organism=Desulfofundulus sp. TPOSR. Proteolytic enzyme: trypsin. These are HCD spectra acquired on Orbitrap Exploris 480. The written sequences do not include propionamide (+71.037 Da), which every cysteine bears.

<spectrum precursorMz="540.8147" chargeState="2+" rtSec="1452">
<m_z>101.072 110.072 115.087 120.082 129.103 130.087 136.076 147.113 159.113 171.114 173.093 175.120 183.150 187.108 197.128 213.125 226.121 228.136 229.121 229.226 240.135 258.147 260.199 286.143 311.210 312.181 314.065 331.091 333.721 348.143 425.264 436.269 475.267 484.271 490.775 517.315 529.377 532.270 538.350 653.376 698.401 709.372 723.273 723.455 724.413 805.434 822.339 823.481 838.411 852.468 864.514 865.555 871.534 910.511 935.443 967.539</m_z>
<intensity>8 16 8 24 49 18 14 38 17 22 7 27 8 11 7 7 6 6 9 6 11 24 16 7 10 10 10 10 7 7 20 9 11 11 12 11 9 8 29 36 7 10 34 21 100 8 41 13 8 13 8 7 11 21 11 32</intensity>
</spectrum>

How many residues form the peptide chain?
The peptide has 10 residues.

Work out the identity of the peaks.
ion	m/z
y1	175.120
y2	312.181
y3	425.264
y4	538.350
y5	653.376
y6	724.413
y7	823.481
y8	910.511
y9	967.539
y9++	484.271
b2	171.114
b3	258.147
y9-H2O++	475.267
b3-H2O	240.135
SV-CO internal	159.113
SV internal	187.108
DI internal	229.121
VAD internal	286.143
immonium H	110.072

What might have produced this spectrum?
LGSVADIIHR (99%)

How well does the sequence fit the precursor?
A theoretical m/z of 540.8116 puts the error at +5.6 ppm.

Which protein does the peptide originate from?
ATP-dependent 6-phosphofructokinase (pfkA, A0A1M6K6Q3, Desulfofundulus thermosubterraneus), residues 54 to 63.

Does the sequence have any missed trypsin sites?
Zero missed sites.